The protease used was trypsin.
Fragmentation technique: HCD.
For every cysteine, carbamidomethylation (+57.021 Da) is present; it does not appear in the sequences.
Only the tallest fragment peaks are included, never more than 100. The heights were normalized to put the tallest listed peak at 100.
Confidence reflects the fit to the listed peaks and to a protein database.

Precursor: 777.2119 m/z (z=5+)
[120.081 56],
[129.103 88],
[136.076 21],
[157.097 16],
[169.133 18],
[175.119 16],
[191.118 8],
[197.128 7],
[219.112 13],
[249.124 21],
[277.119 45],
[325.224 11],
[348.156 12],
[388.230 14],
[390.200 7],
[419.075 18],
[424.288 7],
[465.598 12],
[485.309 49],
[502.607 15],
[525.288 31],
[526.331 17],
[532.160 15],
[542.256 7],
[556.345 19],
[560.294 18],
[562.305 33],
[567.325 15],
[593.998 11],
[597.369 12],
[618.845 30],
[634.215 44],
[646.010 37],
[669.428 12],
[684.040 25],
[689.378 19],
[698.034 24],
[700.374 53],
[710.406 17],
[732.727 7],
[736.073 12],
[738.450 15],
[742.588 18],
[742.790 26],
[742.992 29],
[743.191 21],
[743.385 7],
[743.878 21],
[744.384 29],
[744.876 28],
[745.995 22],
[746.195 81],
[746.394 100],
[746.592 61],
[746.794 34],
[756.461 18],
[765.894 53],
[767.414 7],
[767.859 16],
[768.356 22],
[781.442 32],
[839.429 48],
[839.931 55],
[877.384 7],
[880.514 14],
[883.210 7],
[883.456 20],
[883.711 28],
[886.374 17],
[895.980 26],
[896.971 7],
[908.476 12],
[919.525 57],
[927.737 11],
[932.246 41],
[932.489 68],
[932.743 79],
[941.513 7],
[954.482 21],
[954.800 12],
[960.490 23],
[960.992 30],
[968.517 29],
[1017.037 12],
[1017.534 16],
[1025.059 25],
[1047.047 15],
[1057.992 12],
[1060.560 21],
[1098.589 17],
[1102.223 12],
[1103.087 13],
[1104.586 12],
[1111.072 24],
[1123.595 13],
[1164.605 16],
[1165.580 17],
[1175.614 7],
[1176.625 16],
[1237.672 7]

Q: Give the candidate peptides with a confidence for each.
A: {"GVPVKVTNVKDGTTHQTSLELFMYLNEVAGKHGVGR": 0.99}

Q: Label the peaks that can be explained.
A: y1 = 175.119 | y4 = 388.230 | y5 = 525.288 | y7 = 710.406 | y8 = 781.442 | y9 = 880.514 | y11 = 1123.595 | y11++ = 562.305 | y12++ = 618.845 | y13++ = 700.374 | y14++ = 765.894 | y15++ = 839.429 | y16++ = 895.980 | y17++ = 960.490 | y18++ = 1017.037 | y19++ = 1060.560 | y20++ = 1111.072 | y34^5 = 745.995 | b2 = 157.097 | b15++ = 767.414 | b20+++ = 698.034 | b21++ = 1103.087 | b22++ = 1176.625 | a2 = 129.103 | int(PVK) = 325.224 | int(ELF) = 390.200 | int(VPVK) = 424.288 | immonium F = 120.081 | immonium Y = 136.076 | y34^5 isotope = 746.195 | y34^5 2nd isotope = 746.394 | y34^5 3rd isotope = 746.592 | y15++ isotope = 839.931 | y17++ isotope = 960.992 | y18++ isotope = 1017.534